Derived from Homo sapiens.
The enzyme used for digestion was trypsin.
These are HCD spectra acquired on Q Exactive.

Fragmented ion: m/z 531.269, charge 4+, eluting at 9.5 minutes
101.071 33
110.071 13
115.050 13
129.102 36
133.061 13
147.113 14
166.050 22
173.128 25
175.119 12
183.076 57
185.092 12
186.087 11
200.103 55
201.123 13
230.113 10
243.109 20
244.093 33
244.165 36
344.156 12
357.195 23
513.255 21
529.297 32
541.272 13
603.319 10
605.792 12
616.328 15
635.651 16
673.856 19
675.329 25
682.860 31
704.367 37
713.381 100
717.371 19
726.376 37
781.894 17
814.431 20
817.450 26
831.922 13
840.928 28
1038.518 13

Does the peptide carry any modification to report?
No, none.

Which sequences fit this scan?
AQGGQTQSPTKSHTPSPTSPK
Confidence in the match: almost certain

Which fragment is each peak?
y(1) = 147.113, y(2) = 244.165, y(5) = 529.297, y(6) = 616.328, y(7) = 713.381, y(7)++ = 357.195, y(8) = 814.431, y(10) = 1038.518, y(13)++ = 682.860, y(14)++ = 726.376, y(16)++ = 840.928, b(2) = 200.103, y(1)-H2O = 129.102, y(13)-H2O++ = 673.856, y(14)-H2O++ = 717.371, y(15)-NH3++ = 781.894, y(16)-H2O++ = 831.922, b(2)-NH3 = 183.076, GG internal = 115.050, SP internal = 185.092, QG internal = 186.087, QT internal = 230.113, QGG internal = 243.109, GGQT internal = 344.156, imm(Q) = 101.071, imm(H) = 110.071

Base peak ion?
That peak, m/z 713.381, is y(7): the last 7 residues (PSPTSPK), charge 1+.

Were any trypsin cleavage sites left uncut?
No cut occurred after K11, so the count is 1.